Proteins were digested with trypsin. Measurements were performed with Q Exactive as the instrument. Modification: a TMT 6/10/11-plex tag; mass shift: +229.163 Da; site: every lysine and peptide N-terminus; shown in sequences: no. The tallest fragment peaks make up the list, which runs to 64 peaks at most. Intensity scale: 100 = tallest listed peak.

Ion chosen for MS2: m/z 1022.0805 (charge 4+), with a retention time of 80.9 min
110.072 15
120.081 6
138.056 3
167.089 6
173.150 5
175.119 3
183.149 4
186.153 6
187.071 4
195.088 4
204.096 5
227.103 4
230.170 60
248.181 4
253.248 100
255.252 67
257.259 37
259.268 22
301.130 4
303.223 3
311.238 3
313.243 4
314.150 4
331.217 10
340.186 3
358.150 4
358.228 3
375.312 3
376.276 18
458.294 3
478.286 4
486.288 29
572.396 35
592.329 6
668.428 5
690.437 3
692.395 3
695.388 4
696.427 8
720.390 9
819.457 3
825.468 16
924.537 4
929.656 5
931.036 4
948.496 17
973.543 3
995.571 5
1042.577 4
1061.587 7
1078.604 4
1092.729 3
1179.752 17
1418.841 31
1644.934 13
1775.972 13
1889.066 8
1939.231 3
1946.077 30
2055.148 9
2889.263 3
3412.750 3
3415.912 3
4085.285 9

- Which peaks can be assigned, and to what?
  376.276 is y1 | 572.396 is y3 | 929.656 is y4 | 1092.729 is y5 | 1179.752 is y6 | 690.437 is y8++ | 331.217 is b1 | 478.286 is b2 | 592.329 is b3 | 720.390 is b4 | 819.457 is b5 | 948.496 is b6 | 1061.587 is b7 | 1418.841 is b8 | 1644.934 is b10 | 1775.972 is b11 | 1889.066 is b12 | 1946.077 is b13 | 973.543 is b13++ | 303.223 is a1 | 692.395 is a4 | 4085.285 is prec | 358.150 is int(GHY) | 110.072 is immonium H | 120.081 is immonium F | 230.170 is tag ion

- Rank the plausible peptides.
  TFNQVEIKPEMIGHYLAEFSISYKPVK - near certain

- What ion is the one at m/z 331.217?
  The signal at m/z 331.217 corresponds to b1, namely the first residue (T), charge 1+.

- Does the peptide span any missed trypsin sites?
  No missed cleavages.